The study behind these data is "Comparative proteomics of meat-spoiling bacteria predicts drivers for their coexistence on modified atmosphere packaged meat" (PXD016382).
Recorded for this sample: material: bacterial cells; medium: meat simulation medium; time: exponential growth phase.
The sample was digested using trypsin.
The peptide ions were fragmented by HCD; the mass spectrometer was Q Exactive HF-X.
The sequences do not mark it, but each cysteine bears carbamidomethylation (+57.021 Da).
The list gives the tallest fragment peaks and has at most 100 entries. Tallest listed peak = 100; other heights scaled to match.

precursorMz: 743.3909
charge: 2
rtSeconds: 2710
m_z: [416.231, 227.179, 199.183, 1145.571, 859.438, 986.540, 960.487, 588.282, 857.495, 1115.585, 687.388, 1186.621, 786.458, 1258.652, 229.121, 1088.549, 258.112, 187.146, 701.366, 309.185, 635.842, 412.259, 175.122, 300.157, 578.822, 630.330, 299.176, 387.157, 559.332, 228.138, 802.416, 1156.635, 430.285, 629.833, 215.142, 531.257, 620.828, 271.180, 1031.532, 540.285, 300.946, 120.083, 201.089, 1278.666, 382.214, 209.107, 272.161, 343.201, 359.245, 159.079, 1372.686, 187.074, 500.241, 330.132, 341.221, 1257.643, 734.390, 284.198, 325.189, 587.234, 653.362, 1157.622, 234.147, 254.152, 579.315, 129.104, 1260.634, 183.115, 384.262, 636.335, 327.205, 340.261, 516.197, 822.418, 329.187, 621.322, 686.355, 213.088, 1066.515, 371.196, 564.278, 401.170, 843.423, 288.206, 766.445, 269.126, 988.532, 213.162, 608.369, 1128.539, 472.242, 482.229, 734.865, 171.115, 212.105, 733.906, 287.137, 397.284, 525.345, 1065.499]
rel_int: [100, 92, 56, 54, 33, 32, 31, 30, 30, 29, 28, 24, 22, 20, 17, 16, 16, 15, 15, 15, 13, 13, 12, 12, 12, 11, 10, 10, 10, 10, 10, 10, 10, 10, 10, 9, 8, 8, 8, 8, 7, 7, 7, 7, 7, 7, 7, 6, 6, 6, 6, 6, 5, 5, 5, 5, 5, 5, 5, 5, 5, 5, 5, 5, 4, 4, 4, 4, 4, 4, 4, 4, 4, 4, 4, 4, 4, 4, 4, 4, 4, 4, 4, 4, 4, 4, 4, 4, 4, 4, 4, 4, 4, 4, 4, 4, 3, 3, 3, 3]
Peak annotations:
mz,ion
175.122,y1
229.121,b2
258.112,internal-N(+0.98)AA
271.180,y2-NH3
272.161,a3
288.206,y2
299.176,internal-AVQ
300.157,b3
330.132,internal-AEE
343.201,a4
359.245,y3
371.196,b4
387.157,internal-N(+0.98)AAE
401.170,internal-AAEE
430.285,y4
482.229,b5-H2O
500.241,b5
559.332,y5
687.388,y6
734.390,precursor-H2O²⁺
786.458,y7
857.495,y8
986.540,y9
1115.585,y10
1186.621,y11
1372.686,y13
Possible peptides: {"LN(+0.98)AAEEAVQEAAIR": 0.98}
Chemical formula: C62H104N18O24; Calculated monoisotopic mass: 1484.7471 Da; Share of listed intensity explained: 28%; Bond coverage: 13 of 13